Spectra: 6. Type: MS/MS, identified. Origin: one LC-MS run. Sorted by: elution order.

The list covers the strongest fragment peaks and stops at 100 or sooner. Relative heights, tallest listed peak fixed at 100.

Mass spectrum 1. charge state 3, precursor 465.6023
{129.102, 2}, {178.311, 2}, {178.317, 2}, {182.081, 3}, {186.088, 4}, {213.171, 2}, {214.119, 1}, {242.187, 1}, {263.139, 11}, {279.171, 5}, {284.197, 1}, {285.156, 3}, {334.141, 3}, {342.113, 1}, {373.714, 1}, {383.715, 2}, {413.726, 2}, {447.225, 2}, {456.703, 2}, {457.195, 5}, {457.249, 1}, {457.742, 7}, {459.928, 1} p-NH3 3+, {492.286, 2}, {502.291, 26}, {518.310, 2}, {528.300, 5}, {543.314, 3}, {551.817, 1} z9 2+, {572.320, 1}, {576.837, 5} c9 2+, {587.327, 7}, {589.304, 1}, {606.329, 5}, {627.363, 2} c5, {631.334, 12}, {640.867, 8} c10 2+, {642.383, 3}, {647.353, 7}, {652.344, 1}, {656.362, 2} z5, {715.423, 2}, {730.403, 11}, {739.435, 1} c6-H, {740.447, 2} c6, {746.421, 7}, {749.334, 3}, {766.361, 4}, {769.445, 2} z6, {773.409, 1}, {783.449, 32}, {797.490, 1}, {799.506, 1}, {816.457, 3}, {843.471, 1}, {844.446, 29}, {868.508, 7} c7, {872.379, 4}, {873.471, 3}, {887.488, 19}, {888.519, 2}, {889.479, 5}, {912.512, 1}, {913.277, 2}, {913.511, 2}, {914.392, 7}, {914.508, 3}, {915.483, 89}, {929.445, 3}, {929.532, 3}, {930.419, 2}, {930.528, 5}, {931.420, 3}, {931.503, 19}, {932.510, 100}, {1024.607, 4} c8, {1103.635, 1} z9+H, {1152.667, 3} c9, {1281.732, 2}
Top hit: YLHPVLQRQQL [fairly confident]

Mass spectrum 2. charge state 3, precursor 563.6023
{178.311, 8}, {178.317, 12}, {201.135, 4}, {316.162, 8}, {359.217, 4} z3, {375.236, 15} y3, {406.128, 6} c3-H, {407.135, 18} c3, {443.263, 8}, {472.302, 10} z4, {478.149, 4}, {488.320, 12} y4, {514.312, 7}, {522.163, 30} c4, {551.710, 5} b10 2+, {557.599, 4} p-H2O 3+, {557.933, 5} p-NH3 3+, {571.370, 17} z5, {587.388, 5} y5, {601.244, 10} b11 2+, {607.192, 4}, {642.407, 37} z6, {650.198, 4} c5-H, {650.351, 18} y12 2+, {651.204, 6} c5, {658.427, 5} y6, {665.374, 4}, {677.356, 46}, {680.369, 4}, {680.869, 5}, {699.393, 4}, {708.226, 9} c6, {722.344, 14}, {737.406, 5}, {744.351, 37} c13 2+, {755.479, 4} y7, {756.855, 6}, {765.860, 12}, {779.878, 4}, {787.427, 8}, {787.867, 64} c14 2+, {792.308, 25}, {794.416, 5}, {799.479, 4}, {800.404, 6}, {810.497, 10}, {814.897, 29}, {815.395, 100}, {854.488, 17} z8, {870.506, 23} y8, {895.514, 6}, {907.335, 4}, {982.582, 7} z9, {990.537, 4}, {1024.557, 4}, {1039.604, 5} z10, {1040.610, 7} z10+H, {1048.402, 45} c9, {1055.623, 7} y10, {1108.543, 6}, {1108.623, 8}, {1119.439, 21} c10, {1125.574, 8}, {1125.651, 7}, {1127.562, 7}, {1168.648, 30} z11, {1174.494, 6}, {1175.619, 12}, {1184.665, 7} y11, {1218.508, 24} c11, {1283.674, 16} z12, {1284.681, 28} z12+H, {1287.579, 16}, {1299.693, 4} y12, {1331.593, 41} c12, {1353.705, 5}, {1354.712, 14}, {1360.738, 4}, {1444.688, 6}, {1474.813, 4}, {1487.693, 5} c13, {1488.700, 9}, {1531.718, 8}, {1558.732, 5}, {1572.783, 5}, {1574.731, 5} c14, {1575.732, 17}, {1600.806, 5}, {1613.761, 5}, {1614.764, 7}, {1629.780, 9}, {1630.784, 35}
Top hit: DNC(+57.02)DEGKDPAVIRSL [confident]

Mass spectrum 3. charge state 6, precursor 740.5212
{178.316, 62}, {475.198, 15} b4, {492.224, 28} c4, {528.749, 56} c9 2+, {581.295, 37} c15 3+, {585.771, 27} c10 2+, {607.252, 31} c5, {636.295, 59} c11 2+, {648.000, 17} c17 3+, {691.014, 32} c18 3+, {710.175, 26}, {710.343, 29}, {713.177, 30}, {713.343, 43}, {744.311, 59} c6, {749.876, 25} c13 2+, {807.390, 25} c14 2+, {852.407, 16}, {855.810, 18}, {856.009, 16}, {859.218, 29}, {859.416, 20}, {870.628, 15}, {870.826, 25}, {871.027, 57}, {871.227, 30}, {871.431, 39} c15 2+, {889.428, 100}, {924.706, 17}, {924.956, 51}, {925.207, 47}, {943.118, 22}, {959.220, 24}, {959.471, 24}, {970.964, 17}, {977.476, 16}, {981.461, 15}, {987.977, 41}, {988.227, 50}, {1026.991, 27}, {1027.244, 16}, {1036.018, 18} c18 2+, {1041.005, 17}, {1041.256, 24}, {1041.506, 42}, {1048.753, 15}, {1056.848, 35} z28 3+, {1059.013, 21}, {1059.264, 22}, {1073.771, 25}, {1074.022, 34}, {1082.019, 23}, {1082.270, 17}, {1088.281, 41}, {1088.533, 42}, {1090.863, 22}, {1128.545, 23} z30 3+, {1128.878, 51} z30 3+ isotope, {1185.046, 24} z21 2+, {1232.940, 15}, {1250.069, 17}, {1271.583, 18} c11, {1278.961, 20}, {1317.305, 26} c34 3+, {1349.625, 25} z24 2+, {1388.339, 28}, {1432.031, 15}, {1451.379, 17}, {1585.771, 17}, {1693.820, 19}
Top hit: TC(+57.02)NVDHKPSNTKVDKTVERKC(+57.02)C(+57.02)VEC(+57.02)PPC(+57.02)PAPPVAGPSVF [fairly confident]

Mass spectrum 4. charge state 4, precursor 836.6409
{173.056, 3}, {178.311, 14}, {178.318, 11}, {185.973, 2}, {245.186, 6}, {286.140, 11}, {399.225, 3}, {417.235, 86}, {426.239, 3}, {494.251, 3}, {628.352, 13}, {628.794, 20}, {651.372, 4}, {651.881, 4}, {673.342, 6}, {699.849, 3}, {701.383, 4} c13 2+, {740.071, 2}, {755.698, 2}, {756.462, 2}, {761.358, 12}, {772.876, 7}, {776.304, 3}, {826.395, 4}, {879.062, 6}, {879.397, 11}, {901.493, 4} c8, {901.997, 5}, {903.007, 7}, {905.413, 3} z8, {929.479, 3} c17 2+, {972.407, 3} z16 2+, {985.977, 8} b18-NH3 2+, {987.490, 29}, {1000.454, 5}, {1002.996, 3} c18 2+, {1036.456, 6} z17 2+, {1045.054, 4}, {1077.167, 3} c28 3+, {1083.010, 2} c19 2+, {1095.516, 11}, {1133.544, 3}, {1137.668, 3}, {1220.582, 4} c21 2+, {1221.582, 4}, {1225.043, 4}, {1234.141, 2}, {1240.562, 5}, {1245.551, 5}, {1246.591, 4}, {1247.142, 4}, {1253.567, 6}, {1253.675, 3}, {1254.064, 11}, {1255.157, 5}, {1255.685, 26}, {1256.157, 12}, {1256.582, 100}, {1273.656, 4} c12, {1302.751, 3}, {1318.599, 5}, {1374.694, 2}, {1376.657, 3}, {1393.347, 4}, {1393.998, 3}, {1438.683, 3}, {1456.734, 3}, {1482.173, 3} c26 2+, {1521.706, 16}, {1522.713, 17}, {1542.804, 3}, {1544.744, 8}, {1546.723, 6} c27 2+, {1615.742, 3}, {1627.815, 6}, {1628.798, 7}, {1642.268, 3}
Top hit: GPIPEFSRATAEKVNQDM(+15.99)C(+57.02)M(+15.99)KVPDDPEHL [fairly confident]

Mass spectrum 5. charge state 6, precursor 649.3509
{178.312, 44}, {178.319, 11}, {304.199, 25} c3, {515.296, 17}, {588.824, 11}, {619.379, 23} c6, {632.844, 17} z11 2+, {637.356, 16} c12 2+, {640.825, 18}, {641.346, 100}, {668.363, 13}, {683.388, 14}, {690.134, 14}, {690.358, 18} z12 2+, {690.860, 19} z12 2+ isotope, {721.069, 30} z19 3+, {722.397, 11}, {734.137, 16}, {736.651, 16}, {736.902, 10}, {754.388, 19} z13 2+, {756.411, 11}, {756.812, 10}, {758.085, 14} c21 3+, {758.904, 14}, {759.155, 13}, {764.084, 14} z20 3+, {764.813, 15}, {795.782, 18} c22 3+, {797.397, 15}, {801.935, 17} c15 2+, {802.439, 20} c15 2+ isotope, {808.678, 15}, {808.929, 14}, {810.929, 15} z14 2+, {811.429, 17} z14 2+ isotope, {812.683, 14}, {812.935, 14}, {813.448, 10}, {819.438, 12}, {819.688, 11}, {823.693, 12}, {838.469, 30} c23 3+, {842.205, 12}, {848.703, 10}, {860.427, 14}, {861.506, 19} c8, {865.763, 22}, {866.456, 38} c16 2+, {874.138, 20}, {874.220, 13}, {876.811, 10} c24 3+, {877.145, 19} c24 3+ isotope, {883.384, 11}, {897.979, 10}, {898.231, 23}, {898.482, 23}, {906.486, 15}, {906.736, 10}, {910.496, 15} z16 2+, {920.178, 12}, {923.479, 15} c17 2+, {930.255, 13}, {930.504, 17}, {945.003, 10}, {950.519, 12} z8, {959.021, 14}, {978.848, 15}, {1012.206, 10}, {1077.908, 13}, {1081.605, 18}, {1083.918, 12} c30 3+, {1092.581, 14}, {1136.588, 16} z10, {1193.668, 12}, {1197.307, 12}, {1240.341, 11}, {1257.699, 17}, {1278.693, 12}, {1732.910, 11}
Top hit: TGKTITLEVEPSDTIENVKAKIQDKEGIPPDQQRL [fairly confident]

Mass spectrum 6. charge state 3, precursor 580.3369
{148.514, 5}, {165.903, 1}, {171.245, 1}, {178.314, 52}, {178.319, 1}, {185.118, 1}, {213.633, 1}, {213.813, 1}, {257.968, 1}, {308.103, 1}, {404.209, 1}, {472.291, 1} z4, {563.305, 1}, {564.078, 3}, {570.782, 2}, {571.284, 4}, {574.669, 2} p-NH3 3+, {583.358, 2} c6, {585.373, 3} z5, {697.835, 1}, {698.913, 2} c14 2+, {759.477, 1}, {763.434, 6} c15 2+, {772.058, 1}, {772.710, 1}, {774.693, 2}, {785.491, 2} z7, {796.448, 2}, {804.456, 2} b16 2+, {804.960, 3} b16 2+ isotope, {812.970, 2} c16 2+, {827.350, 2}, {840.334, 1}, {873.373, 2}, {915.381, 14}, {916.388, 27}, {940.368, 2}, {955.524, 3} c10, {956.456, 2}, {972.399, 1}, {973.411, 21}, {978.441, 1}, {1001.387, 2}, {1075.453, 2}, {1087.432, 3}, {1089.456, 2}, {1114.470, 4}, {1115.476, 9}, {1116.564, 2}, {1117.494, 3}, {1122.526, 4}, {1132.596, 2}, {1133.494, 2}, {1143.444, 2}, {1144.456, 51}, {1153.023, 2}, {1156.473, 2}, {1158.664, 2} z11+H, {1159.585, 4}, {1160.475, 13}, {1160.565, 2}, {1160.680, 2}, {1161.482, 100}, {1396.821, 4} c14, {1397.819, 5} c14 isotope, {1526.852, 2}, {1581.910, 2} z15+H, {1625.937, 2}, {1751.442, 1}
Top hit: AAVPVQDLGSTVIKEVL [fairly confident]

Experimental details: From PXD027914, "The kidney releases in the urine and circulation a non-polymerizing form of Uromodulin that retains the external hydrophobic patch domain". Biological source: Homo sapiens. Recorded for this sample: method: Orbitrap Fusion Lumos, chymotrypsin digest, EThcD. The digesting enzyme was chymotrypsin. Spectra were acquired by EThcD fragmentation.